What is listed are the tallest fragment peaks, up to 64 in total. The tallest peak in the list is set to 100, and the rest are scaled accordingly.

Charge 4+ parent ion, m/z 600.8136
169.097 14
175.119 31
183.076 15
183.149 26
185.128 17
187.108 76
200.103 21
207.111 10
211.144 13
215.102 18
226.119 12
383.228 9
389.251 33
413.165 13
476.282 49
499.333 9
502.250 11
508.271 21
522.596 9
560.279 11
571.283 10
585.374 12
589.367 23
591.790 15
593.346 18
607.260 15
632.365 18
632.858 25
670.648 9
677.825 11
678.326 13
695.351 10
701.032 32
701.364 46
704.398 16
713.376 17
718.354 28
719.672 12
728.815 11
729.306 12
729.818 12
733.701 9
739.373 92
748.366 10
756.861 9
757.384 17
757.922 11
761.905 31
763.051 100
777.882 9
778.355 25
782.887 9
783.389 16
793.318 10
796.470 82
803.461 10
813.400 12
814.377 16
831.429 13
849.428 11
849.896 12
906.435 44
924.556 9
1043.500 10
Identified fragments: 763.051 is y20(3+), 739.373 is y19(3+), 476.282 is y4, 701.364 is y18(3+) M+1, 906.435 is b16(2+), 389.251 is y3, 701.032 is y18(3+), 175.119 is y1, 589.367 is y5, 185.128 is b2, 704.398 is y6, 813.400 is b14(2+), 777.882 is b13(2+)
First choice: LADQAGWREREIEAADLSTLR - very high, 99%
Modified residues: none | Precursor error: +2.5 ppm | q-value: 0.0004 | Protein match: Molybdopterin converting factor, small subunit (moaD, A0A0H3C533) | Location: 10-30 | Protein's organism: Caulobacter vibrioides | Neutral mass: 2399.225 Da | Residues whose order the peaks leave open: Q4-E13, T19-L20

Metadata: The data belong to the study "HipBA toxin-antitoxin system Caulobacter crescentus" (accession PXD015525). The sample material stems from Caulobacter vibrioides NA1000. Experimental condition: strain: NA1000; material: cells; genotype: wild type; time: exponential phase; medium: PYE; extract: SCX fraction, IMAC phosphopeptide enrichment. The proteins underwent trypsin digestion. Spectra were recorded on Q Exactive using HCD fragmentation.